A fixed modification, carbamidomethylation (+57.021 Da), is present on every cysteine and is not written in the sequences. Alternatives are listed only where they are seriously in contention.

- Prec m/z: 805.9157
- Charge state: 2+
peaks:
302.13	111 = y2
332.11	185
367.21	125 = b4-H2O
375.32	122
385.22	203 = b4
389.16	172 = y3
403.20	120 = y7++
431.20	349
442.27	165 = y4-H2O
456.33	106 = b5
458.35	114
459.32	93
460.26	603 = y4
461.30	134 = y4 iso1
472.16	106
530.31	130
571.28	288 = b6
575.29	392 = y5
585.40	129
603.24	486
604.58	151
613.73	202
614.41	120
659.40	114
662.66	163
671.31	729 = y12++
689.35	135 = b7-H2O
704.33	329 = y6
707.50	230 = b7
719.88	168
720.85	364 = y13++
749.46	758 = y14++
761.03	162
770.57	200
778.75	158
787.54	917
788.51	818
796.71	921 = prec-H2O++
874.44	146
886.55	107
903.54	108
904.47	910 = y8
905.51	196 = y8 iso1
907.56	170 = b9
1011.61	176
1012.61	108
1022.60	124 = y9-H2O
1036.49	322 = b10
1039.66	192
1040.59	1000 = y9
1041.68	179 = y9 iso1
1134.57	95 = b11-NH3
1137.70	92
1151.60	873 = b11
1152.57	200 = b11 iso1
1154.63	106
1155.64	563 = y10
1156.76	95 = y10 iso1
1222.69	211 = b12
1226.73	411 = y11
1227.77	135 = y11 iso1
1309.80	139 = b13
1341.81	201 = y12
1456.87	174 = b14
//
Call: LGVDADK(+8)VTEDASFK(+8) (0.99)
Theoretical neutral mass: 1609.8170 Da | Error: -0.1 ppm | Taxon: Staphylococcus aureus | Neutral mass: 1609.817 Da

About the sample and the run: The sample was taken from Staphylococcus aureus subsp. aureus str. Newman. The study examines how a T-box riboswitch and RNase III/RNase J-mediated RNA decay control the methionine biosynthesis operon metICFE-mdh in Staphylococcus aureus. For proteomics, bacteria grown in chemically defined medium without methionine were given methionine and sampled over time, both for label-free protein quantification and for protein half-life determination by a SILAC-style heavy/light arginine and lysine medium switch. Proteolysis: trypsin. Fragments were measured at unit resolution, so match them within 0.5 m/z.